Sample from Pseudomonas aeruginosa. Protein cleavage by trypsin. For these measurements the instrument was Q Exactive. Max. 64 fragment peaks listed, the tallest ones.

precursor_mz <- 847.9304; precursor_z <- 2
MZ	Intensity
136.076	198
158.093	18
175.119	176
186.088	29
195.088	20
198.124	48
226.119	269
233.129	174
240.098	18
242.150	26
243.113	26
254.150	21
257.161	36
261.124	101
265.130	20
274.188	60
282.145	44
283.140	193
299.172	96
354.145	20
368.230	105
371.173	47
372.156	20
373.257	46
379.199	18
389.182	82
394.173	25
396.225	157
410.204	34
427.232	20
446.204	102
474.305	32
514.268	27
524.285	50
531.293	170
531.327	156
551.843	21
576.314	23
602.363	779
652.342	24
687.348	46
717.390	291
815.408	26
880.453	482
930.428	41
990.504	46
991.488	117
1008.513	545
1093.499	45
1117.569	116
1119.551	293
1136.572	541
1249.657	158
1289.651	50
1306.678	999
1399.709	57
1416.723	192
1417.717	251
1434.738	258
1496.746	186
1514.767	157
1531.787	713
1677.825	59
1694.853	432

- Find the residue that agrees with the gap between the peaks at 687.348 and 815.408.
  A residue mass of 128.059, that of glutamine (Q), matches the observed gap of 128.060.

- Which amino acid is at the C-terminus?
  Residue: arginine (R).

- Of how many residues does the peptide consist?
  It has 15 residues.

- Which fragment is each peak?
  [(136.076, "imm(Y)"), (158.093, "y1-NH3"), (175.119, "y1"), (186.088, "internal QG"), (198.124, "internal PQ-CO"), (226.119, "internal PQ"), (233.129, "a2"), (242.150, "internal LQ"), (243.113, "b2-H2O"), (257.161, "y2-NH3"), (261.124, "b2"), (274.188, "y2"), (283.140, "internal PQG"), (299.172, "internal QGL"), (371.173, "b3-H2O"), (372.156, "b3-NH3"), (373.257, "y3"), (389.182, "b3"), (396.225, "internal PQGL"), (427.232, "internal QGLQ"), (446.204, "b4"), (474.305, "y4"), (524.285, "internal PQGLQ"), (531.327, "y5"), (602.363, "y6"), (652.342, "internal PQGLQQ"), (687.348, "b6"), (717.390, "y7"), (815.408, "b7"), (880.453, "y8"), (990.504, "y9-H2O"), (991.488, "y9-NH3"), (1008.513, "y9"), (1093.499, "b9"), (1119.551, "y10-NH3"), (1136.572, "y10"), (1249.657, "y11"), (1289.651, "y12-NH3"), (1306.678, "y12"), (1416.723, "y13-H2O"), (1417.717, "y13-NH3"), (1434.738, "y13"), (1514.767, "y14-NH3"), (1531.787, "y14"), (1694.853, "parent")]

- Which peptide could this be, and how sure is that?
  YPQGLQQYDAGTVVR
Reliability: 99%
Competing matches: none close